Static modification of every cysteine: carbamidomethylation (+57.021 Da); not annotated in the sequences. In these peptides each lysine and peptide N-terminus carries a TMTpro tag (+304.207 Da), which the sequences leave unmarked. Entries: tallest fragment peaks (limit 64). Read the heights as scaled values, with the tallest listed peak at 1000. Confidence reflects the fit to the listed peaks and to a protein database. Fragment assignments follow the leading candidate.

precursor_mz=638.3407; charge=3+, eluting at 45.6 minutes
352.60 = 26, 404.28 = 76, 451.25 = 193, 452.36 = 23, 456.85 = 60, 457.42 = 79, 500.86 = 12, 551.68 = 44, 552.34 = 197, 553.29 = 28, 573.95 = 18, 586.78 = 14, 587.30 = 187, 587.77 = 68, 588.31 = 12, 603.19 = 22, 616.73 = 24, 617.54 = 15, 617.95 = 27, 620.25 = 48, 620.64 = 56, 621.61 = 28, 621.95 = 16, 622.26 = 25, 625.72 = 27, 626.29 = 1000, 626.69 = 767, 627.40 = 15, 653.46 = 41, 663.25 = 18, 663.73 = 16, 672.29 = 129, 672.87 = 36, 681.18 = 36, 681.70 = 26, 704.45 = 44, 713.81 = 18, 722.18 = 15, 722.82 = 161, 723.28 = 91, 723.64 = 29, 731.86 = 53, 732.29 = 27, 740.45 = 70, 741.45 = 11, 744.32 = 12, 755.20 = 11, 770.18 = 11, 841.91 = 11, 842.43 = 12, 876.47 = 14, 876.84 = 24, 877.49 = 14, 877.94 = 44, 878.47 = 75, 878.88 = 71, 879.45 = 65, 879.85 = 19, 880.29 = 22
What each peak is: y(1) +K = 451.25, y(2) +T = 552.34, y(3) +T = 653.46, y(4) +S = 740.45, b(1) +V = 404.28, b(11)++ = 731.86, b(10)-H2O++ = 672.29, b(11)-H2O++ = 722.82, b(8)++ or a(3) = 587.30, y(1) iso1 = 452.36, y(2) iso1 = 553.29, y(4) iso1 = 741.45
Sequences that fit: {"VPNEQDDASTTK": "very high"}
PTMs: only the fixed ones
Precursor mass error: -1.7 ppm
Matched intensity: 27%
Species: Streptomyces formicae
Measured neutral mass: 1912.000 Da
Residues the ladder does not order: P2-A8

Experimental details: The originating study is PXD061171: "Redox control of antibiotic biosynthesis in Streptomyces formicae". Sample source (organism): Streptomyces formicae. Proteins were digested with trypsin. Instrument used: Orbitrap Eclipse. Fragmentation used: CID. Fragments were measured at unit resolution, so match them within 0.5 m/z.